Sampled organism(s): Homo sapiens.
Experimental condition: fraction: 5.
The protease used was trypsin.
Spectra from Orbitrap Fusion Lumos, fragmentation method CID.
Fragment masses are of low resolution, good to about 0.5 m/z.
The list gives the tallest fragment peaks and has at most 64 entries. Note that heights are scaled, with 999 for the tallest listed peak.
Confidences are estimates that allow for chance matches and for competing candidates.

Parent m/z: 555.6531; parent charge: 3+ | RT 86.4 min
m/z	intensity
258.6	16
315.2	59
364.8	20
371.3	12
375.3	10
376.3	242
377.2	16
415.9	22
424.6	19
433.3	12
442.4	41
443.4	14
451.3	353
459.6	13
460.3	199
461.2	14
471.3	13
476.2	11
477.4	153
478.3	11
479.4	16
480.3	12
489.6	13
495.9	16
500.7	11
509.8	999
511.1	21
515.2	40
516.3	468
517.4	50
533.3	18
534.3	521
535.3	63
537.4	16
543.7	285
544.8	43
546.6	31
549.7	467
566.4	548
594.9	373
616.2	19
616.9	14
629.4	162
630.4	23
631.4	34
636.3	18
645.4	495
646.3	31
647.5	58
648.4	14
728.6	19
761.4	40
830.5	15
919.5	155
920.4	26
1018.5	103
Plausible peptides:
1. [TMT6plex]-DSTDISAVLGTK[TMT6plex]: secure
Modifications: a TMT 6/10/11-plex tag on the N-terminus and a TMT 6/10/11-plex tag on K12 | Elemental formula: C66[13C]8H127N15[15N]2O25 | Theoretical neutral mass: 1663.9398 Da | Precursor mass error: -1.4 ppm | Matched intensity: 70% | Bond coverage: 6 of 11 | Species: Homo sapiens
Labelled peaks: 376.3 -> y1; 477.4 -> y2; 534.3 -> y3; 647.5 -> y4; 761.4 -> b5; 919.5 -> b7; 1018.5 -> b8; 566.4 -> b9^2+; 594.9 -> b10^2+; 645.4 -> b11^2+; 516.3 -> y3-H2O; 629.4 -> y4-H2O; 515.2 -> b3-H2O; 415.9 -> b6-H2O^2+; 451.3 -> b7-H2O^2+; 460.3 -> b7^2+ or y2-NH3; 549.7 -> prec-H2O^3+; 377.2 -> y1 isotope; 478.3 -> y2 isotope; 535.3 -> y3 isotope; 648.4 -> y4 isotope; 920.4 -> b7 isotope